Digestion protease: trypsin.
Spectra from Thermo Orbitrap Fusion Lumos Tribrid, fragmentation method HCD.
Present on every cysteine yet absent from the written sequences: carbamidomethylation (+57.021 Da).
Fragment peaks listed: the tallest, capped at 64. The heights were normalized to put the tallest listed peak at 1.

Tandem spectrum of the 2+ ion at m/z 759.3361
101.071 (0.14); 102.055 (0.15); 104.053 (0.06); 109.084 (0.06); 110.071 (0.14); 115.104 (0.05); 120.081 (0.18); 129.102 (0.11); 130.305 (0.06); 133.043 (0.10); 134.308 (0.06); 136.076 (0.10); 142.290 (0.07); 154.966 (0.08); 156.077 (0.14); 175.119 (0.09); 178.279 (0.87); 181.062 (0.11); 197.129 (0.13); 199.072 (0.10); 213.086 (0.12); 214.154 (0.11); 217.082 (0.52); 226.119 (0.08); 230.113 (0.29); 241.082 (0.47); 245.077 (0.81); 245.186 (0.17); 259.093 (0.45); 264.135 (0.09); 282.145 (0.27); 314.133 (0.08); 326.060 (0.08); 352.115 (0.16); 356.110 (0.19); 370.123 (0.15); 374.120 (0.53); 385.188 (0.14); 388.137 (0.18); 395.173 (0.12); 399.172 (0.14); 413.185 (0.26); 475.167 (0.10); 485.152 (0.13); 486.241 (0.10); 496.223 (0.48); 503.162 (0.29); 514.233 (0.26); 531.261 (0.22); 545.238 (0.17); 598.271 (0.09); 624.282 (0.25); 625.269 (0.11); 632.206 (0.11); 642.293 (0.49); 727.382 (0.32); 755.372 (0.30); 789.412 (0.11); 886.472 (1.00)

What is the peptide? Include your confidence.
DEEEEPPSMTQLL (confidence 99%)

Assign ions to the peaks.
245.19: y2, 789.41: y7, 886.47: y8, 245.08: b2, 374.12: b3, 503.16: b4, 632.21: b5, 356.11: b3-H2O, 485.15: b4-H2O, 217.08: a2, 475.17: a4, 264.14: int. PPS-H2O, 282.15: int. PPS, 370.12: int. EEE-H2O, 388.14: int. EEE, 413.19: int. PPSM, 514.23: int. PPSMT, 545.24: int. PSMTQ, 642.29: int. PPSMTQ, 101.07: imm(Q), 102.06: imm(E), 104.05: imm(M)

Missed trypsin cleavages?
It has none.

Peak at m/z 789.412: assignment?
The signal at m/z 789.412 corresponds to y7, namely the last 7 residues (PSMTQLL), charge 1+.

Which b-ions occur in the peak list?
b2, b3, b4 and b5.

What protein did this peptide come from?
Disintegrin and metalloproteinase domain-containing protein 9 (ADAM9, Q13443), residues 189 to 201.